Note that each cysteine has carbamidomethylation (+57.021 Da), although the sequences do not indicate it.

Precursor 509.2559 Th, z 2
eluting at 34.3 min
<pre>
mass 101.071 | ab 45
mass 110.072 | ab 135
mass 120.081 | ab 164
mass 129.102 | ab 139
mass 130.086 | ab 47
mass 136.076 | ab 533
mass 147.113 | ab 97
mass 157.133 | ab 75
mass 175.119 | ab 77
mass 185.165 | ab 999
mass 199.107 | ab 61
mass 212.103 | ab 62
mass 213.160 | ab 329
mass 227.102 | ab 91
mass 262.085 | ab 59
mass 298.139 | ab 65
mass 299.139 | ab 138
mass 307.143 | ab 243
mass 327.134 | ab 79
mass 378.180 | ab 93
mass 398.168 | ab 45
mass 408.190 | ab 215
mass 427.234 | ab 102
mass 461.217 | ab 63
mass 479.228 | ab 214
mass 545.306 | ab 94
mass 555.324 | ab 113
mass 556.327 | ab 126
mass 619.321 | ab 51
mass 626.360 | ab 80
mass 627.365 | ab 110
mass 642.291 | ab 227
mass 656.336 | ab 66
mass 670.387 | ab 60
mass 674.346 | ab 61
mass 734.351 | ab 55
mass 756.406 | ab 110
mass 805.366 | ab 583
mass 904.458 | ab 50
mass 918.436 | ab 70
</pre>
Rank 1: VLYYATCK
ID confidence: 99%
Other contenders: n/a
Precursor mass error: -2.8 ppm; Matched intensity: 58%; Backbone bonds with an ion: 7 of 7; Protein match: Laminin subunit beta-3 (LAMB3, Q13751); Protein positions: 1165-1172; Organism: Homo sapiens; Precursor neutral mass: 1016.497 Da; Order not shown by the fragments: none
Fragment ions: y1-H2O at 129.102; y1-NH3 at 130.086; imm(Y) at 136.076; y1 at 147.113; a2 at 185.165; b2 at 213.160; int(TC) at 262.085; int(YY-CO) at 299.139; y2 at 307.143; int(YY) at 327.134; int(YYA) at 398.168; y3 at 408.190; y4-H2O at 461.217; y4 at 479.228; y5 at 642.291; y7 at 918.436

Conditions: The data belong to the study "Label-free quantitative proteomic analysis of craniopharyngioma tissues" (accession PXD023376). Derived from Homo sapiens. Conditions of this sample: material: tumor tissue; clinical group: adamantinomatous craniopharyngioma. The peptides come from proteins digested with trypsin. Fragmentation: HCD; instrument: Q Exactive Plus.